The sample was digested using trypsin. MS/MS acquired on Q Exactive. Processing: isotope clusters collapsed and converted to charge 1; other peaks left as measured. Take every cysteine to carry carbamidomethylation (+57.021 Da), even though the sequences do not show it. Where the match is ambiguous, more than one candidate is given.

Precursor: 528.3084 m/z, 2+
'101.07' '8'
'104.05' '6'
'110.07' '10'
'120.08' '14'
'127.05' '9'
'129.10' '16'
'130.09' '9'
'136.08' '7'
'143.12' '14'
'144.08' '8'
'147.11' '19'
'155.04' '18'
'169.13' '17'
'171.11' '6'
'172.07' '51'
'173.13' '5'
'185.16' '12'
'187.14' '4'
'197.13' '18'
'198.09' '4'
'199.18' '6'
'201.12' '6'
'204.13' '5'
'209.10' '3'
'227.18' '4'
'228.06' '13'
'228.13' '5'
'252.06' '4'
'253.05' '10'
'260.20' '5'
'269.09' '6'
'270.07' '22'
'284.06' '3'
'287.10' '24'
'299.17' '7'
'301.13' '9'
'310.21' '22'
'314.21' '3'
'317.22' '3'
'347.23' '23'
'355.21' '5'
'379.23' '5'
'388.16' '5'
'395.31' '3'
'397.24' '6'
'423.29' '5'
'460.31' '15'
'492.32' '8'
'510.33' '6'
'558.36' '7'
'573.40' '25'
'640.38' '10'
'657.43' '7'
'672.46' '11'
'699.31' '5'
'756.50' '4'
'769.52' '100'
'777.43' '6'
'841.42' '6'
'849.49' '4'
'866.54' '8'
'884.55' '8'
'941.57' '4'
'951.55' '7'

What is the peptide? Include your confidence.
  NGDPVLISLK [0.99]

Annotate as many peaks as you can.
129.10 y1-18 | 130.09 y1-17 | 144.08 a2 | 147.11 y1 | 155.04 b2-17 | 169.13 internal PV-28 | 172.07 b2 | 173.13 internal IS-28 | 197.13 internal PV | 199.18 internal LI-28 | 201.12 internal IS | 227.18 internal LI | 260.20 y2 | 269.09 b3-18 | 270.07 b3-17 | 287.10 b3 | 310.21 internal PVL | 314.21 internal LIS | 347.23 y3 | 423.29 internal PVLI | 460.31 y4 | 510.33 internal PVLIS | 573.40 y5 | 672.46 y6 | 769.52 y7 | 884.55 y8 | 941.57 y9

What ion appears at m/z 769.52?
What appears at m/z 769.52 is y7, namely the last 7 residues (PVLISLK), charge 1+.

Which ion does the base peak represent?
m/z 769.52 represents y7, namely the last 7 residues (PVLISLK), charge 1+.